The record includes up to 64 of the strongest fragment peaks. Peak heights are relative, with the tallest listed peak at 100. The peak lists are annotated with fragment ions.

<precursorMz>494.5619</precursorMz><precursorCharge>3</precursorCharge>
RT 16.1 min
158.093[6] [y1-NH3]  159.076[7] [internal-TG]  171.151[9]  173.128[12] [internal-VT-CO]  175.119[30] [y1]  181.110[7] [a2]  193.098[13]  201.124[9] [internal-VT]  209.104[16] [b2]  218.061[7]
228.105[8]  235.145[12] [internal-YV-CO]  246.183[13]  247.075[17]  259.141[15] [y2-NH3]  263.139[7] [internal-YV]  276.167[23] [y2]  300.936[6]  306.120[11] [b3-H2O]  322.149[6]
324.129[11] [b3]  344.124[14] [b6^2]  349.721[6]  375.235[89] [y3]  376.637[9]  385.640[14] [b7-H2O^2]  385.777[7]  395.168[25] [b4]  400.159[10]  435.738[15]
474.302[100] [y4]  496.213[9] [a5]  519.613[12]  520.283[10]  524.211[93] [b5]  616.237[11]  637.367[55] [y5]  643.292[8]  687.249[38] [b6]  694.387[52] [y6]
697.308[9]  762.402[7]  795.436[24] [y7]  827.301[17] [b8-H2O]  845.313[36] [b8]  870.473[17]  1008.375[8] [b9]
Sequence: HADAEM(diox)TGYVVTR (strong)
Mods: dioxidation on M6
Formula: C61H96N18O23S
Theoretical neutral mass: 1480.6616 Da
Share of listed intensity explained: 79%
Cleavages seen: 11 of 12
Residues the ladder does not order: H1-A2

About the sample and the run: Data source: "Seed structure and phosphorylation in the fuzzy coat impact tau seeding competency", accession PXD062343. This sample is of Homo sapiens origin. Experimental condition: treatment: GSK3 beta kinase. Enzymatic digestion was performed using trypsin. MS/MS on Orbitrap Exploris 480, fragmentation by HCD.